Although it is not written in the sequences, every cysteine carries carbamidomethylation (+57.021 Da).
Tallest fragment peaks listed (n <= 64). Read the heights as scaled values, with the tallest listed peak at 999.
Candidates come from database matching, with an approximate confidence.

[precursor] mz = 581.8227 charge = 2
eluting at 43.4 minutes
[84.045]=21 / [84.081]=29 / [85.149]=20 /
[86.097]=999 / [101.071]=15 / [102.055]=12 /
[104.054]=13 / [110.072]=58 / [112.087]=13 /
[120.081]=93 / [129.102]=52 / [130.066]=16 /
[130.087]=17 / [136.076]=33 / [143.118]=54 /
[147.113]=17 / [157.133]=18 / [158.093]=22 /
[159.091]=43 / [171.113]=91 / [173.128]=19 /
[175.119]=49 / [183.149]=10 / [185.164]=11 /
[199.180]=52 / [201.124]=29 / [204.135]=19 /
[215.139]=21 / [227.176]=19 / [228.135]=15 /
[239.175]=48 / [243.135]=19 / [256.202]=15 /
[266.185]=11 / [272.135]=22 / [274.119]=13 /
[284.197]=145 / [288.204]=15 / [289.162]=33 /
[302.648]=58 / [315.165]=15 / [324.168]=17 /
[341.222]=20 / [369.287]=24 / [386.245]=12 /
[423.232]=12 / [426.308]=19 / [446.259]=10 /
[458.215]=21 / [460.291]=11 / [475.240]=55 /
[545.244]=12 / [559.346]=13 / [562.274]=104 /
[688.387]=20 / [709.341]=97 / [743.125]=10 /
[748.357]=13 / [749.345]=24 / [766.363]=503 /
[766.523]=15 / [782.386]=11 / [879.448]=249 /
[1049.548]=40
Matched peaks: immonium L/I (86.097), immonium R-NH3 (112.087), immonium F (120.081), a2 (143.118), y1-NH3 (158.093), immonium W (159.091), b2 (171.113), y1 (175.119), internal IL-CO (199.180), internal IL (227.176), a3 (256.202), b3-H2O (266.185), y3-NH3 (272.135), internal SW (274.119), b3 (284.197), y3 (289.162), y4-NH3 (458.215), y4 (475.240), y5-NH3 (545.244), y5 (562.274), y6 (709.341), y7-H2O (748.357), y7 (766.363), y8 (879.448), y10 (1049.548)
Best hit: LGILGFSWGGR, 99%
Modifications: none
Chemical formula: C55H83N15O13
Calculated mass: 1161.6295 Da
Error: +1.2 ppm
Share of listed intensity explained: 77%
Bonds covered: 9 of 10
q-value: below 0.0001
From protein: Carboxymethylenebutenolidase homolog (EmuJ_000517350, A0A068XZM5)
Order taken from the database: none

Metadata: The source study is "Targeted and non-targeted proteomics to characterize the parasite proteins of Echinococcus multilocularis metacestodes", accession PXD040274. Derived from Echinococcus multilocularis. Sample conditions: material: metacestode vesicle tissue; method: nanoLC C18, Q Exactive, data-dependent label-free. Protease: trypsin. Fragmentation technique: HCD.